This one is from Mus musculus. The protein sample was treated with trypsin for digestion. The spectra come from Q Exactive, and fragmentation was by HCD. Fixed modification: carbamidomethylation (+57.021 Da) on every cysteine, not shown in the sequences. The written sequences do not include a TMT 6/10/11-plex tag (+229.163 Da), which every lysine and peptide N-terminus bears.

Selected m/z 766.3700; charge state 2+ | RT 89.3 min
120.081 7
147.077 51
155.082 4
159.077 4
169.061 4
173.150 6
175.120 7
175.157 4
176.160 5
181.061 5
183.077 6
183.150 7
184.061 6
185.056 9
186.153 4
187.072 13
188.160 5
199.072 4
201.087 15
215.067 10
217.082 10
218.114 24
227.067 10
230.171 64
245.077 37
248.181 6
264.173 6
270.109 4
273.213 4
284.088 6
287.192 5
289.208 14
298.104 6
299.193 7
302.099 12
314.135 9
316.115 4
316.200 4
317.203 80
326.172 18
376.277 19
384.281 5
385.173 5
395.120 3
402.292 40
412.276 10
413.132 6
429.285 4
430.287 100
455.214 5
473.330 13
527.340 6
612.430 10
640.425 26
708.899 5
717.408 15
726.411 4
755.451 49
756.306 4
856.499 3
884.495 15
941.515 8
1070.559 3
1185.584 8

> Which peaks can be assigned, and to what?
y1 (147.077), internal-EG-CO (159.077), internal-EG-H2O (169.061), internal-EG (187.072), y2-NH3 (201.087), internal-DE-CO (217.082), y2 (218.114), internal-DE-H2O (227.067), whole tag (230.171), internal-DE (245.077), internal-DEG-H2O (284.088), a1 (289.208), internal-EGE-H2O (298.104), internal-DEG (302.099), internal-EGE (316.115), b1 (317.203), internal-PLD (326.172), a2 (402.292), b2-H2O (412.276), b2 (430.287), internal-PLDE (455.214), b3 (527.340), a4 (612.430), b4 (640.425), b5 (755.451), a6 (856.499), b6 (884.495), b7 (941.515), b8 (1070.559), b9 (1185.584)

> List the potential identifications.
{"SIPLDEGEDEAQ": "99%"}

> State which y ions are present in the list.
y1 and y2.

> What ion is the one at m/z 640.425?
Peak m/z 640.425 -> b4: the first 4 residues (SIPL), charge 1+.

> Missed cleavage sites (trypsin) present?
No, none.